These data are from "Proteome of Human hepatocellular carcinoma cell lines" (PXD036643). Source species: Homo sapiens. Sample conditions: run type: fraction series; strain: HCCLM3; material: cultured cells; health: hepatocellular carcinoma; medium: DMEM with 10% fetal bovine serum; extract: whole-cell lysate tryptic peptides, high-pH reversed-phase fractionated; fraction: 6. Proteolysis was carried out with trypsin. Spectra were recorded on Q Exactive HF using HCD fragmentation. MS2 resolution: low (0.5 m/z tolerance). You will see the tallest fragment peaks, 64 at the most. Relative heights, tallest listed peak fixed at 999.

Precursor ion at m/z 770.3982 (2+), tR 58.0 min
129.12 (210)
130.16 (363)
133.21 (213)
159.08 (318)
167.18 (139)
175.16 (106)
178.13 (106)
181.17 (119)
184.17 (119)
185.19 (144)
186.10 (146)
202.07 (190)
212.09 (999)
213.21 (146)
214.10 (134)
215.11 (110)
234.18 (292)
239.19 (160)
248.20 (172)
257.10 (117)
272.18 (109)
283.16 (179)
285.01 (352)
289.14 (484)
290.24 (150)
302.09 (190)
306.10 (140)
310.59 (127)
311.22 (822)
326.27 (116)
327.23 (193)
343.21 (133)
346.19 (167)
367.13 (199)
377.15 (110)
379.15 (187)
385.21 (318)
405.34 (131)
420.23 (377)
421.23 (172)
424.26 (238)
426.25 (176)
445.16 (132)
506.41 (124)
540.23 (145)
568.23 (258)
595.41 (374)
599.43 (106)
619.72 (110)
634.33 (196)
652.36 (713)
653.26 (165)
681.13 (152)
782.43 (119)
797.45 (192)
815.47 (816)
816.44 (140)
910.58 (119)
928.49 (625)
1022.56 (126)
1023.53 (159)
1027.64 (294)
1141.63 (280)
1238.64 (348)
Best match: WDPNVLYGPLHTK, 0.99
Molecular formula: C73H106N18O19; Monoisotopic mass: 1538.7882 Da; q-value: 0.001; Order not shown by the fragments: W1-D2, P9-L10, T12-K13
Annotation: {"y2 +TK": 248.20, "y3 +H": 385.21, "y5 +PL": 595.41, "y6 +G": 652.36, "y7 +Y": 815.47, "y8 +L": 928.49, "y9 +V": 1027.64, "y10 +N": 1141.63, "y11 +P": 1238.64, "b2 +WD": 302.09, "y1-H2O": 129.12, "y6-H2O": 634.33, "y7-H2O": 797.45, "y6 M+1": 653.26, "y7 M+1": 816.44}